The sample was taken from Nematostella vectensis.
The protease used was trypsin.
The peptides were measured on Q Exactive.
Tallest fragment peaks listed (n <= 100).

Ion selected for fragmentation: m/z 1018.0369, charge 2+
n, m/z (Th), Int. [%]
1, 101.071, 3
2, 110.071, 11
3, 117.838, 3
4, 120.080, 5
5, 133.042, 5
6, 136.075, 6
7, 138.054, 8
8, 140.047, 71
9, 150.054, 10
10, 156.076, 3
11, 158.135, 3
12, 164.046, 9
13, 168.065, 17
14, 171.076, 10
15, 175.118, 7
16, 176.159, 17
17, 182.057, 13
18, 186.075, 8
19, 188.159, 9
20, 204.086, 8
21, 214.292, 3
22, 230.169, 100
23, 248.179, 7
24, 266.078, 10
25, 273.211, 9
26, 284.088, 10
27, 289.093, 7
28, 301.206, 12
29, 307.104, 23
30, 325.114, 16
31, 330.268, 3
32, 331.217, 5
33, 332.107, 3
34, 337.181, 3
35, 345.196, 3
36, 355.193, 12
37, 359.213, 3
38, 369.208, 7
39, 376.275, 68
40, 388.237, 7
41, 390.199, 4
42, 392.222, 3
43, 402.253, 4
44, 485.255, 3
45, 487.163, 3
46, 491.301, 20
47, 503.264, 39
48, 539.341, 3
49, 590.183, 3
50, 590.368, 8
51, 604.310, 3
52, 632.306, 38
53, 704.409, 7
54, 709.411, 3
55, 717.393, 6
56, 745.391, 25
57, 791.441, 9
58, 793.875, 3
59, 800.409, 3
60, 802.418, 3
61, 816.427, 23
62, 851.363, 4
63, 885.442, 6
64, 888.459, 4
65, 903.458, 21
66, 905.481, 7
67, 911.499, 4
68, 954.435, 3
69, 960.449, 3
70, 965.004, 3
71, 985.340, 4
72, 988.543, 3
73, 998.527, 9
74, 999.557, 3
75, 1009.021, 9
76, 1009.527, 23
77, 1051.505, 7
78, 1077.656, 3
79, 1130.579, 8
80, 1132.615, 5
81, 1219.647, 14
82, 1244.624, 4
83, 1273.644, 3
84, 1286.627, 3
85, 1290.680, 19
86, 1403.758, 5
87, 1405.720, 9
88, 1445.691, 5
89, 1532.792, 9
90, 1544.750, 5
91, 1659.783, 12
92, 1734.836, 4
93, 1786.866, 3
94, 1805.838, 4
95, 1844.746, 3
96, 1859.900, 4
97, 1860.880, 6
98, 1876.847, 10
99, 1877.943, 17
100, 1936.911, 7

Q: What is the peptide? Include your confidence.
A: (+229.16)-ASDEIASINNSNVDK(+229.16)
Reliability: firm
Also possible: none close

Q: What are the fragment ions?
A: y1 at 376.275, y2 at 491.301, y3 at 590.368, y4 at 704.409, y5 at 791.441, y6 at 905.481, y8 at 1132.615, y9 at 1219.647, y10 at 1290.680, y11 at 1403.758, y12 at 1532.792, y14 at 1734.836, b1 at 301.206, b2 at 388.237, b3 at 503.264, b4 at 632.306, b5 at 745.391, b6 at 816.427, b7 at 903.458, b9 at 1130.579, b10 at 1244.624, b12 at 1445.691, b13 at 1544.750, b14 at 1659.783, y6-17 at 888.459, y10-17 at 1273.644, b3-18 at 485.255, b7-18 at 885.442, b8-18 at 998.527, a1 at 273.211, a4 at 604.310, a5 at 717.393, parent-18(2+) at 1009.021, parent-17(2+) at 1009.527, int SDE at 332.107, tag ion at 230.169

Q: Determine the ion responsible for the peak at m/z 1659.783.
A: m/z 1659.783 corresponds to b14, i.e. the first 14 residues (ASDEIASINNSNVD), charge 1+.

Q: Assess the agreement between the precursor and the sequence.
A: Referenced to the computed m/z of 1018.0390, the error is -2.1 ppm.

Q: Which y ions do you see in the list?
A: y1, y2, y3, y4, y5, y6, y8, y9, y10, y11, y12 and y14.

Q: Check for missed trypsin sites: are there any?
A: No, none.